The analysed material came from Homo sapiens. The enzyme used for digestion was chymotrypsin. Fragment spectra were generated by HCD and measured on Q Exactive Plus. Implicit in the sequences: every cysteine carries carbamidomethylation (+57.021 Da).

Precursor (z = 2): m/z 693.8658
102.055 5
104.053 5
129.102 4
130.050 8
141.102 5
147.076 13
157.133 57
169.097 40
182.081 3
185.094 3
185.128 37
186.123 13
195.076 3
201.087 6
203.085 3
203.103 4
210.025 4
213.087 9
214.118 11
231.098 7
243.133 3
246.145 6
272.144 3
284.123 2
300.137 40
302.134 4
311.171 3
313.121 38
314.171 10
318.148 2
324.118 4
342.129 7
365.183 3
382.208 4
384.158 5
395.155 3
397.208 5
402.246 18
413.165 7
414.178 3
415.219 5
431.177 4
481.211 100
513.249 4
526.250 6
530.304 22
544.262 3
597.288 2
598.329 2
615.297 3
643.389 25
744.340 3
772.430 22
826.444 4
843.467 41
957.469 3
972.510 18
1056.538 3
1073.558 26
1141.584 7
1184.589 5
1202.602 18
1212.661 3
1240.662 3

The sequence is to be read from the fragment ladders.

Precursor (2+) at m/z 693.8658: neutral mass 1385.717 Da.

With water plus a proton (19.018) as the starting point, the y ladder from the C-terminus reads:
y1 147.076: +128.058 = Q
y2 246.145: +99.069 = V
y3 402.246: +156.101 = R
y4 530.304: +128.058 = Q
y5 643.389: +113.085 = L/I
y6 772.430: +129.041 = E
y7 843.467: +71.037 = A
y8 972.510: +129.043 = E
y9 1073.558: +101.048 = T
y10 1202.602: +129.044 = E
MH+ minus the last y ion: 184.12 = a mass that would fit A + L/I

b ions read from the N-terminal end; the starting point is a proton (1.007):
b2 185.128: +184.121 = a mass that would fit A + L/I
b3 314.171: +129.043 = E
b4 415.219: +101.048 = T
b5 544.262: +129.043 = E
b6 615.297: +71.035 = A
b7 744.340: +129.043 = E
b ion 1141.584: +397.244 = a gap (residues unknown)
b ion 1240.662: +99.078 = V
End of the b ladder to MH+ - H2O: 128.05 = Q

These steps get as far as {184.121}ETEAELQRVQ, leaving the gaps open. Each L may be isoleucine.

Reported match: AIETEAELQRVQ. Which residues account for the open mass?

184.121 Da is AI, whose residues add up to 184.121.
Calculated mass 1385.715 Da; observed 1385.717 Da.

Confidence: 0.99
Peaks accounted for: y1 +Q 147.076, y2 +V 246.145, y3 +R 402.246, y4 +Q 530.304, y5 +L 643.389, y6 +E 772.430, y7 +A 843.467, y8 +E 972.510, y9 +T 1073.558, y10 +E 1202.602, b2 +AI 185.128, b3 +E 314.171, b4 +T 415.219, b5 +E 544.262, b6 +A 615.297, b7 +E 744.340, b10 +LQR 1141.584, b11 +V 1240.662, y1-17 130.050, y7-17 826.444, y9-17 1056.538, y10-18 1184.589, b4-18 397.208, b5-18 526.250, b6-18 597.288, a2 157.133, a11 1212.661, int(EA) 201.087, int(ET-28) 203.103, int(ET-18) 213.087, int(ET) 231.098, int(IE) 243.133, int(TEA-18) 284.123, int(TEA) 302.134, int(ETEA) 431.177, immonium E 102.055